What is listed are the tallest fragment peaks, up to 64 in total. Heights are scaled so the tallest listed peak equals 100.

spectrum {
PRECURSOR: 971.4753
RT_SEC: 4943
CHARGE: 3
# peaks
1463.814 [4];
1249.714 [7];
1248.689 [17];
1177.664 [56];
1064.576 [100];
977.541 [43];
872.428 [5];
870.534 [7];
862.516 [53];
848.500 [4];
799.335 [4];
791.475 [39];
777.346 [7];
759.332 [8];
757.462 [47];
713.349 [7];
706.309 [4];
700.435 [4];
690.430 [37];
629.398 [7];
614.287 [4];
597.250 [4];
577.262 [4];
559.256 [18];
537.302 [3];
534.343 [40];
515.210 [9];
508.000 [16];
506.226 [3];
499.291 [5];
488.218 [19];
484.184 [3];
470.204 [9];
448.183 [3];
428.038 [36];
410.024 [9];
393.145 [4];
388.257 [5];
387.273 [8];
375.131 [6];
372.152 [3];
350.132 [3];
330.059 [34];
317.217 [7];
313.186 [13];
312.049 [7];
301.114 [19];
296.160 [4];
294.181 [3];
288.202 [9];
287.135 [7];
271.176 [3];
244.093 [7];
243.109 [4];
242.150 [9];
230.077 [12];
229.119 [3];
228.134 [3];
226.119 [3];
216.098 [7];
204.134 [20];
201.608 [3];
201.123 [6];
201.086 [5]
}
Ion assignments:
internal AE	201.086
internal LS	201.123
internal SQ	216.098
internal AIG	242.150
internal GNA	243.109
y2-NH3	271.176
internal SQA	287.135
y2	288.202
internal QAL	313.186
internal GNAE	372.152
b4-H2O	375.131
y3	387.273
b4	393.145
b5-H2O	488.218
b5	506.226
y4	534.343
b6-H2O	559.256
b6	577.262
y6	690.430
b7	706.309
b8-CH4SO	713.349
b8-H2O	759.332
b8	777.346
y7	791.475
y8	862.516
b9-H2O	872.428
y9	977.541
y10	1064.576
y11	1177.664
y12	1248.689
y14	1463.814
What it could be:
1. SGM(ox)TLAEAIGNAEGMSQALSDATGVFVIR (prob. 99%)
Chemical formula: C122H202N34O44S2
Calculated monoisotopic mass: 2911.4056 Da
Matched intensity: 64%
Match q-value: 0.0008
Precursor neutral mass: 2911.404 Da

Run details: Protein digestion was performed with trypsin.